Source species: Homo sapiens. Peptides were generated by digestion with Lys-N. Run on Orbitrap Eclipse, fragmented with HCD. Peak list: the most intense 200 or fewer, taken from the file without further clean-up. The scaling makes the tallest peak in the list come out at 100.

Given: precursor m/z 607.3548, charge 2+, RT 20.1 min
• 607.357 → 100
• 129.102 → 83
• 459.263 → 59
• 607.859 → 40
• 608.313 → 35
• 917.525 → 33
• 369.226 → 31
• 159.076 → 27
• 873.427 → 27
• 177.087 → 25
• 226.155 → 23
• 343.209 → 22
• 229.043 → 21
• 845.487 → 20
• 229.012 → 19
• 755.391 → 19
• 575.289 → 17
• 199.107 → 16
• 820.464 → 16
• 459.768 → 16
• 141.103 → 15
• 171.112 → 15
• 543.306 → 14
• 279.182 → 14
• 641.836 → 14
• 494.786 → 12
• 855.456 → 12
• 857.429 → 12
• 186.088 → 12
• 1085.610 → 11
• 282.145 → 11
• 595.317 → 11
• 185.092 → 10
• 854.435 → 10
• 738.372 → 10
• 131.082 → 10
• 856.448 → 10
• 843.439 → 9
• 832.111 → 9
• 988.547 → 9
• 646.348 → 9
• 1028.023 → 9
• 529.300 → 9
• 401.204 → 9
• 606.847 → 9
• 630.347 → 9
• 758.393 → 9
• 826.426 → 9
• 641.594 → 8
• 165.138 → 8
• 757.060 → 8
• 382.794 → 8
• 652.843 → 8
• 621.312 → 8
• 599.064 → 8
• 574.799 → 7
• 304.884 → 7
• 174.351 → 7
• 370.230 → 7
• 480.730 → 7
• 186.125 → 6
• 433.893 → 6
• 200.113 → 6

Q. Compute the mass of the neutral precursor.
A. Result 1212.695 Da; calc: (m/z − 1.00728) × 2.

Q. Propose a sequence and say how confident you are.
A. KPAPPKPEPRP
Assignment confidence: 99%

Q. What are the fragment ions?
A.
607.357: precursor^2
459.263: y8^2
607.859: precursor^2 13C
917.525: y8
369.226: y3
226.155: b2
845.487: b8
820.464: y7
459.768: y8^2 13C
543.306: y10^2
279.182: b3-18
494.786: y9^2
1085.610: y10
595.317: y5
988.547: y9
370.230: y3 13C

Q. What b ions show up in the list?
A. b2 and b8.

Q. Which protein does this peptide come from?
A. High mobility group nucleosome-binding domain-containing protein 4 (HMGN4, O00479), residues 31 to 41.

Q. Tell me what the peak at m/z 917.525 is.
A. That peak, m/z 917.525, is y8: the last 8 residues (PPKPEPRP), charge 1+.

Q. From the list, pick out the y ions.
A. y3, y5, y7, y8, y9 and y10.